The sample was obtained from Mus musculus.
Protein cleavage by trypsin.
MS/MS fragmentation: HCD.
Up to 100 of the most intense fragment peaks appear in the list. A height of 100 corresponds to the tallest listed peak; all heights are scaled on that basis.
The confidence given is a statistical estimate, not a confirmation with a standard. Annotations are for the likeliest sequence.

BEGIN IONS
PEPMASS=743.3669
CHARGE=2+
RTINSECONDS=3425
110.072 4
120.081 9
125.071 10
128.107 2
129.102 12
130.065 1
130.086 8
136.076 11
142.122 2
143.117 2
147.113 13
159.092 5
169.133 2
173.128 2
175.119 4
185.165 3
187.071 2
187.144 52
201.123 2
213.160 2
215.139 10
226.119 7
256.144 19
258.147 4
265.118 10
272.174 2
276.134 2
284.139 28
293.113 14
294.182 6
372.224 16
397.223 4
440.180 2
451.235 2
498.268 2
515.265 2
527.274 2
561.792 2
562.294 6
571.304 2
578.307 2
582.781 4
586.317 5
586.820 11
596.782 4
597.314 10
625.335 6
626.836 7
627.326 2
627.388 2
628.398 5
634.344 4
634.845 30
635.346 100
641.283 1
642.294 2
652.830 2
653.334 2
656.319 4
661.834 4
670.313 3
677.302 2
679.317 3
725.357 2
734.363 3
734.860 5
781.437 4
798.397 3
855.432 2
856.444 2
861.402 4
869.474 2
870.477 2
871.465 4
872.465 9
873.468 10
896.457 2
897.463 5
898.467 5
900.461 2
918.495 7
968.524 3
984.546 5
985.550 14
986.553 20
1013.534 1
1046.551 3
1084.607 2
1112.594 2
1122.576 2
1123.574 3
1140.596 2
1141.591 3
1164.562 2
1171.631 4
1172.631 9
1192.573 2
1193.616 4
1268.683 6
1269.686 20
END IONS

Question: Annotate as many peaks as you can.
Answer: 110.072: imm(H), 120.081: imm(F), 129.102: y1-H2O, 130.086: y1-NH3, 136.076: imm(Y), 147.113: y1, 265.118: a2, 293.113: b2, 294.182: y2, 440.180: b3, 451.235: y7-NH3++, 515.265: y8-NH3++, 596.782: b9++, 597.314: y9++, 625.335: y5, 652.830: y10-H2O++, 653.334: y10-H2O++ iso1, 661.834: y10++, 670.313: b10++, 734.363: precursor-H2O++, 734.860: precursor-NH3++, 781.437: y6, 861.402: b6, 918.495: y7, 1046.551: y8, 1193.616: y9

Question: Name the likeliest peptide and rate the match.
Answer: YEFQHRPSFFK - 99%

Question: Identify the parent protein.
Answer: Pyrethroid hydrolase Ces2e (Ces2e, Q8BK48), residues 436 to 446; the same sequence is also encoded elsewhere (other genes: 1).

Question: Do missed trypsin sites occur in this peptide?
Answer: The peptide contains none.